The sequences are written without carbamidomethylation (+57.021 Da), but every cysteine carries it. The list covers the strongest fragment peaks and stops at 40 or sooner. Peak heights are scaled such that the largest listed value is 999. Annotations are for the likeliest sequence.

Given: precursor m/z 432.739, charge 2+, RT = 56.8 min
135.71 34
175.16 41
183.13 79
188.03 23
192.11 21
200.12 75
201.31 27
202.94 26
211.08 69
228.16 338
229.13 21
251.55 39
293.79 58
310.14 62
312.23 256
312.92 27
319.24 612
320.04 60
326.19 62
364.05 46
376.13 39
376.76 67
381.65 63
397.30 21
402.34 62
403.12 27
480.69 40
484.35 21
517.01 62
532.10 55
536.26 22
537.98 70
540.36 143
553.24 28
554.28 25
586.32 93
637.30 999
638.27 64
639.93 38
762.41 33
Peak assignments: 175.16 = y1 | 312.23 = y2 | 540.36 = y4 | 637.30 = y5 | 319.24 = y5^2 | 228.16 = b2 | 553.24 = b5 | 211.08 = b2-NH3 | 536.26 = b5-NH3 | 200.12 = a2 | 638.27 = y5 13C
Candidate: LNPLDHR
Conf.: 0.99
Alternatives: n/a
Elemental formula: C37H61N13O11; Calculated mass: 863.4613 Da; Explained intensity: 67%; Observed mass: 863.463 Da; Termini: one end was not made by the enzyme; Order not shown by the fragments: L1-N2, L4-D5

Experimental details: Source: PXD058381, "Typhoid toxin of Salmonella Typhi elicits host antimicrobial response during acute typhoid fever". Derived from Homo sapiens. Plasma immunodepleted of 14 abundant proteins (MARS-14), acetone precipitated, S-Trap trypsin digestion; nanoLC (125 min gradient, C18) on Orbitrap Elite, label-free quantification with MaxQuant. Recorded for this sample: material: blood plasma, immunodepleted of 14 abundant proteins. The enzyme used for digestion was trypsin. Spectra from LTQ Orbitrap Elite, fragmentation method CID. Fragment tolerance: 0.5 m/z.